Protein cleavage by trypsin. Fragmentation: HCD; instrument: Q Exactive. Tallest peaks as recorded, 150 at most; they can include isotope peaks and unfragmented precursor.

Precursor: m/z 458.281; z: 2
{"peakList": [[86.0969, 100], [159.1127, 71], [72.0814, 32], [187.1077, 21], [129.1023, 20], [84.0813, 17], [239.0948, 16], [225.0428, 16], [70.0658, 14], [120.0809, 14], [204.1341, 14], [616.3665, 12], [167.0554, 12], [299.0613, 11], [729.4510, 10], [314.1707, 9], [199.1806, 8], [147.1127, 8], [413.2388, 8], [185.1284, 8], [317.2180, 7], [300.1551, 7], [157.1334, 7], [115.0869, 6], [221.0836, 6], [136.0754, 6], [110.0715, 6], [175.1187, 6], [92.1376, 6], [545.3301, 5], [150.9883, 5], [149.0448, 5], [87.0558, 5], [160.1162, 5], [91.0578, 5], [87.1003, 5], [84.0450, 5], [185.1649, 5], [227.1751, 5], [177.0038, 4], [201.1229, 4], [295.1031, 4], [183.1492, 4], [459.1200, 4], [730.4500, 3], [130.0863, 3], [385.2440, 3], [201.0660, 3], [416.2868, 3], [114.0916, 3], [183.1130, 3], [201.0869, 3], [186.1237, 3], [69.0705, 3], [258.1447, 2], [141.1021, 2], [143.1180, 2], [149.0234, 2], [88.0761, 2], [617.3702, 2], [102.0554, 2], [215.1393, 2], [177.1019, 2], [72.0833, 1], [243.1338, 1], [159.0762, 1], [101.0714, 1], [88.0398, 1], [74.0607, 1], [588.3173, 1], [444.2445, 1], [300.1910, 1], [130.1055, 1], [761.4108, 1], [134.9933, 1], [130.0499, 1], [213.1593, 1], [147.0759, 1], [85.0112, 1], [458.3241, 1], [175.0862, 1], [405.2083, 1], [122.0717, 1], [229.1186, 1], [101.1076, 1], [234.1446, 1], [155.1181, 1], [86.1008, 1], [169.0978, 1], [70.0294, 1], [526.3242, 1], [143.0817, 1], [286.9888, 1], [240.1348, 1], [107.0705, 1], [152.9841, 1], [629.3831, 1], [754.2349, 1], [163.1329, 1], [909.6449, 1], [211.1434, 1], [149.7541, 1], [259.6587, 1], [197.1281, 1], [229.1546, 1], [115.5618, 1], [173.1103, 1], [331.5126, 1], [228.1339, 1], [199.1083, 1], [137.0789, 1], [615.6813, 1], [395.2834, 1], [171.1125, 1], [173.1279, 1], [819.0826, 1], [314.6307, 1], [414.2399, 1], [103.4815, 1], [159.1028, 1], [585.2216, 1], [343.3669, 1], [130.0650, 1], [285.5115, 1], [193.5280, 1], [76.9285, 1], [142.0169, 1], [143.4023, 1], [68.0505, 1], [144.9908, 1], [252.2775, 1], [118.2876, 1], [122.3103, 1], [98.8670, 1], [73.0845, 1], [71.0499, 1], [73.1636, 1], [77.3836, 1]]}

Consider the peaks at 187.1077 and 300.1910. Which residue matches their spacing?
The interval measures 113.0833 and matches leucine or isoleucine (L/I), residue mass 113.0841.

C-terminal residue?
K = lysine.

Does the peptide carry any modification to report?
No.

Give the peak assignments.
147.1127	y1 +K
204.1341	y2 +G
317.2180	y3 +I
416.2868	y4 +V
545.3301	y5 +E
616.3665	y6 +A
729.4510	y7 +I
187.1077	b2 +SV
300.1910	b3 +I
129.1023	y1-H2O
130.0863	y1-NH3
186.1237	y2-H2O
169.0978	b2-H2O
159.1127	a2
143.1180	int(IG-CO)
157.1334	int(IA-CO)
171.1125	int(IG)
185.1284	int(IA)
185.1649	int(VI-CO)
201.0869	int(AE)
201.1229	int(EV-CO)
213.1593	int(VI)
229.1186	int(EV)
300.1551	int(AEV)
314.1707	int(IAE)
413.2388	int(VIAE)
72.0814	imm. V
84.0450	imm. E-H2O
84.0813	imm. K-NH3
86.0969	imm. L/I
101.1076	imm. K
102.0554	imm. E
73.0845	imm. V iso1
87.1003	imm. L/I iso1
160.1162	a2 iso1
414.2399	int(VIAE) iso1
617.3702	y6 iso1
730.4500	y7 iso1

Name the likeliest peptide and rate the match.
1) SVIAEVIGK | very high

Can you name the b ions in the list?
b2 and b3.

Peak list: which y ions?
y1, y2, y3, y4, y5, y6 and y7.

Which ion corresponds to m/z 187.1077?
The peak at m/z 187.1077 is assigned to b2, which represents the first 2 residues (SV), charge 1+.